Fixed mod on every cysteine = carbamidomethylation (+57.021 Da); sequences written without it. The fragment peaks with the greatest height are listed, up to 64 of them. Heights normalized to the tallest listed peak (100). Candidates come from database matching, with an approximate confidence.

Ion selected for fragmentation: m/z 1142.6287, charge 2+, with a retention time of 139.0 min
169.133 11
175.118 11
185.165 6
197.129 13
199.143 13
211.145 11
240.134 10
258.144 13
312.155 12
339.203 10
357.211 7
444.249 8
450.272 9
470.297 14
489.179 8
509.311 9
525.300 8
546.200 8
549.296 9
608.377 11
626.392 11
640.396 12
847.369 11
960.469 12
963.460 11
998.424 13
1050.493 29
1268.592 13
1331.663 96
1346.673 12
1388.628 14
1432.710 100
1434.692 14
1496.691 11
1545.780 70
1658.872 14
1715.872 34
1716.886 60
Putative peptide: VVVTGLGLITPLASGVEETWSR
Confidence in the match: strong
Elemental formula: C103H170N26O32 | Precursor mass error: -2.0 ppm | Bond coverage: 9 of 21 | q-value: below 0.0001 | From protein: 3-oxoacyl-[acyl-carrier-protein] synthase 2 (fabF, Q5LR60) | Position in protein: 4-25 | Precursor neutral mass: 2283.243 Da
What each peak is: 175.118 y1; 963.460 y8; 1050.493 y9; 1331.663 y12; 1432.710 y13; 1545.780 y14; 1658.872 y15; 1715.872 y16; 199.143 b2; 626.392 b7; 608.377 b7-H2O; 211.145 internal PL; 240.134 internal VTG-H2O; 258.144 internal VTG; 357.211 internal VVTG; 525.300 internal PLASGV; 1716.886 y16 M+1

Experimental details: Species in the dataset: Alteromonas macleodii and Ruegeria pomeroyi DSS-3. Conditions of this sample: strain: DSS-3; material: cells; medium: acetate. Protease used: trypsin. Acquisition instrument: Orbitrap Fusion.